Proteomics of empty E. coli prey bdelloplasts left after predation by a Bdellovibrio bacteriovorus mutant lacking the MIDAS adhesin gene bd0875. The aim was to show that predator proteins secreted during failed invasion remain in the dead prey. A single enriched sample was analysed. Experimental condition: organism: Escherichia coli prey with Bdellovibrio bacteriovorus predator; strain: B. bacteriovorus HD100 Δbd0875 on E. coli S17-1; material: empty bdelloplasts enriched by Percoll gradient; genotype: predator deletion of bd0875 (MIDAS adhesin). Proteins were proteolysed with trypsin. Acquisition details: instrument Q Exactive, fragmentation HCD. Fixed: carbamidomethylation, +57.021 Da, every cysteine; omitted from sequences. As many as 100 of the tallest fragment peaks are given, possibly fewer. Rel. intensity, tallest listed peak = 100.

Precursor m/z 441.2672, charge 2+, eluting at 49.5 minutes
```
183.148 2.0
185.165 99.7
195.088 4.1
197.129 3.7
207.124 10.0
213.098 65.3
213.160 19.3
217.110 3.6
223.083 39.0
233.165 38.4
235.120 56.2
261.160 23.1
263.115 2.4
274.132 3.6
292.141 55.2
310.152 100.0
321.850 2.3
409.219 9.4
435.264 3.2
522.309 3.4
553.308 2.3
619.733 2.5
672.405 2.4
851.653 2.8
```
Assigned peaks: y2 +HG = 213.098; y3 +P = 310.152; y4 +V = 409.219; y5 +L = 522.309; b2 +VI = 213.160; y2-18 = 195.088; y3-18 = 292.141; a2 = 185.165; internal VP = 197.129; internal PH-28 = 207.124; internal IF-28 = 233.165; internal PH = 235.120; internal IF = 261.160
Proposed peptides:
1. VIFLVPHG: firm
Modified residues: none | Formula: C44H68N10O9 | Matched intensity: 88% | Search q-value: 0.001 | Cleavage: one end was not made by the enzyme | Order not shown by the fragments: V1-I2, H7-G8